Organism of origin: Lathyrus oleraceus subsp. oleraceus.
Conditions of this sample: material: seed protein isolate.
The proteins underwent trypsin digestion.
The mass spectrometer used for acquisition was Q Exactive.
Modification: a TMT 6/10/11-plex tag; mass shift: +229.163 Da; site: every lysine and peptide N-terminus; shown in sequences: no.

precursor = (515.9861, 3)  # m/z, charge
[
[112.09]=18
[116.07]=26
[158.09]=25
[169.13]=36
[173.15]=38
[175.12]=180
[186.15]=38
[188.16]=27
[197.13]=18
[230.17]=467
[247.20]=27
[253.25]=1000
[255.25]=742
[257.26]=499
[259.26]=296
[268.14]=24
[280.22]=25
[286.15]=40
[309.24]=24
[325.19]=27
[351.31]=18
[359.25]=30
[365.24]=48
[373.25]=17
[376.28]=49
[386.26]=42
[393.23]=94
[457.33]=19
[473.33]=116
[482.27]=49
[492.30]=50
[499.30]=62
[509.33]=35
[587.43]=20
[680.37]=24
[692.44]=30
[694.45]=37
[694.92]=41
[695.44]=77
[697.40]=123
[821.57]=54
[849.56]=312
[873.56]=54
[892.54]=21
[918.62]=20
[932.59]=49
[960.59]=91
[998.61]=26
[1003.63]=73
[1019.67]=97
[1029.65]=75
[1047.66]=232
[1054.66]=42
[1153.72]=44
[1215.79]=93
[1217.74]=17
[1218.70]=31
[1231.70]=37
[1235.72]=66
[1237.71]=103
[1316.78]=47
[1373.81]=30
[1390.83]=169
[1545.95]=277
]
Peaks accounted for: y1+ +R at 175.12; y4+ +PVQ at 499.30; y6+ +PT at 697.40; y7+ +K at 1054.66; y8+ +V at 1153.72; b1+ +Y at 393.23; b2+ +V at 492.30; b3+ +K at 849.56; b5+ +PT at 1047.66; y1-NH3+ at 158.09; y2-NH3+ at 286.15; y4-NH3+ at 482.27; y6-NH3+ at 680.37; b5-H2O+ at 1029.65; a1+ at 365.24; a3+ at 821.57; a5+ at 1019.67; p+ at 1545.95; internal PVQ at 325.19; immonium R-NH3 at 112.09; tag ion at 230.17
Peptide matches: {"YVKPTPVQR": "90%"}
Chemical formula: C66[13C]8H122N16[15N]2O17; Monoisotopic mass: 1544.9444 Da; Precursor error: -5.2 ppm; Matched intensity: 35%; Bond coverage: 5 of 8; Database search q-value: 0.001